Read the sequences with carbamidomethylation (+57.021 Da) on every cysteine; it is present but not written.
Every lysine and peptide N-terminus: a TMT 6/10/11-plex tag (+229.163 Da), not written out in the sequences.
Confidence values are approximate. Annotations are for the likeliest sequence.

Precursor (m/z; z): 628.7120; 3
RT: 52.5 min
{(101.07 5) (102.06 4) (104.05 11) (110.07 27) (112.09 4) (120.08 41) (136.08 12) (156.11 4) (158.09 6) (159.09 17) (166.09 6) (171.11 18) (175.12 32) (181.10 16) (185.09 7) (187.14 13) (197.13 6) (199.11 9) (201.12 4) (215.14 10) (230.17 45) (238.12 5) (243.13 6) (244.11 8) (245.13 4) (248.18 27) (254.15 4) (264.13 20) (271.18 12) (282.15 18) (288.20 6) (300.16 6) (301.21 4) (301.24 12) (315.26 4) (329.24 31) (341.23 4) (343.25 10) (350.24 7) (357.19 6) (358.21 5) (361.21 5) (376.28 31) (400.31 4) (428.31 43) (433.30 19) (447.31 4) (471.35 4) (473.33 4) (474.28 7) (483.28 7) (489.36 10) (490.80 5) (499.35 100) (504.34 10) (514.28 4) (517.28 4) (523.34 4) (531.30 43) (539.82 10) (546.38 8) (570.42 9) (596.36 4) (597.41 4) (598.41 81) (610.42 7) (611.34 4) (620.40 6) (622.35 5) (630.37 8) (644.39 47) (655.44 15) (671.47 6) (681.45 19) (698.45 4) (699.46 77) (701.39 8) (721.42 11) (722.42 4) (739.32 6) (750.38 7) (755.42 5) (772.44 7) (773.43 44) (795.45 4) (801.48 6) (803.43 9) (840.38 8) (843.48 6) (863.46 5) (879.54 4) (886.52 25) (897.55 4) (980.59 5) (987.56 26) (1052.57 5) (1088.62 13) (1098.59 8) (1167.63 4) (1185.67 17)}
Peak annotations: 499.35 b3, 598.41 b4, 699.46 b5, 644.39 y5, 230.17 whole tag, 773.43 y6, 531.30 y4, 428.31 b2, 175.12 y1, 329.24 b1, 987.56 y8, 886.52 y7, 681.45 b5-H2O, 171.11 int(VA), 282.15 int(TPT-H2O), 1185.67 y10, 159.09 W immonium, 181.10 int(TP-H2O), 1088.62 y9, 187.14 int(TL-CO), 301.24 a1, 271.18 y2-NH3, 215.14 int(TL), 570.42 a4, 199.11 int(TP), 244.11 int(GW), 474.28 y3, 243.13 int(LE), 300.16 int(TPT), 158.09 y1-NH3, 357.19 int(LGW), 671.47 a5, 288.20 y2, 197.13 int(TL-H2O), 980.59 b8-H2O, 755.42 y6-H2O, 400.31 a2, 514.28 y4-NH3, 102.06 E immonium, 471.35 a3, 201.12 int(VT), 112.09 R-NH3 immonium
Ranking:
- VVAVTPTTLELGWLR - very strong
Molecular formula: C85[13C]4H147N20[15N]O23
Bonds covered: 14 of 14
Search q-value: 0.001
Taxon: Homo sapiens
Precursor neutral mass: 1883.114 Da
Stretches of unproven order: none

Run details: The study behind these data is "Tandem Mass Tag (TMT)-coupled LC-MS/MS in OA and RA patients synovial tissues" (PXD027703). This sample is of Homo sapiens origin. Sample details: run type: fraction series; material: synovial tissue; mixed groups: rheumatoid arthritis pools and osteoarthritis pools; extract: high pH reversed-phase peptide fraction. The peptides come from proteins digested with trypsin. Instrument: Q Exactive (fragmentation by HCD).